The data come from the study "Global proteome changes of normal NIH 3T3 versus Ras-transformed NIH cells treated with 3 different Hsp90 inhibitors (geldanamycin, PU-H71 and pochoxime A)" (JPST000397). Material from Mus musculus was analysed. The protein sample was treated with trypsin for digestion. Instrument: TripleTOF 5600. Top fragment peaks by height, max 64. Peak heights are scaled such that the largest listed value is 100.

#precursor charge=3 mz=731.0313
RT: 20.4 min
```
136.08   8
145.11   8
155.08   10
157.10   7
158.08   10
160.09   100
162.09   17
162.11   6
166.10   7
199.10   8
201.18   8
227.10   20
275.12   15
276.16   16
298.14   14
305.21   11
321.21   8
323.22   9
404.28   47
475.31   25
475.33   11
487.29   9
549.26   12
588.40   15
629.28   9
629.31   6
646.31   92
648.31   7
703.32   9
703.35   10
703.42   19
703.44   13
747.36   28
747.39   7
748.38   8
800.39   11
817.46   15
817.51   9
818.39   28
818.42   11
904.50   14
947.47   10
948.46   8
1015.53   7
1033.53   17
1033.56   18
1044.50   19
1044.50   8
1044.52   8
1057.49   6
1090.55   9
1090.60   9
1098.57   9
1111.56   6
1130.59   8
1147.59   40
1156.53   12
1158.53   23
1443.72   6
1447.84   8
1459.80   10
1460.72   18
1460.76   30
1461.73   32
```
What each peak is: [(155.08, "int GP"), (199.10, "int TP"), (227.10, "int PE"), (276.16, "y2"), (298.14, "int PEA"), (305.21, "tag ion"), (404.28, "b1"), (475.31, "b2"), (549.26, "y5"), (588.40, "b3"), (629.28, "y6-NH3"), (646.31, "y6"), (703.42, "b4"), (747.36, "y7"), (800.39, "y8-H2O"), (817.46, "b5"), (818.39, "y8"), (904.50, "b6"), (1015.53, "b7-H2O"), (1033.56, "b7"), (1044.50, "y10"), (1090.55, "b8"), (1147.59, "b9"), (1158.53, "y12")]
Peptide matches:
#1 (itraq8)-VALDNSEGGPEATPSGETR - 0.99
Share of listed intensity explained: 50%; Bonds covered: 14 of 18; From protein: R3H domain-containing protein 4 (R3hdm4, Q4VBF2); Position in protein: 2-20; Species: Mus musculus; Residues the ladder does not order: P10-E11, S15-E17, T18-R19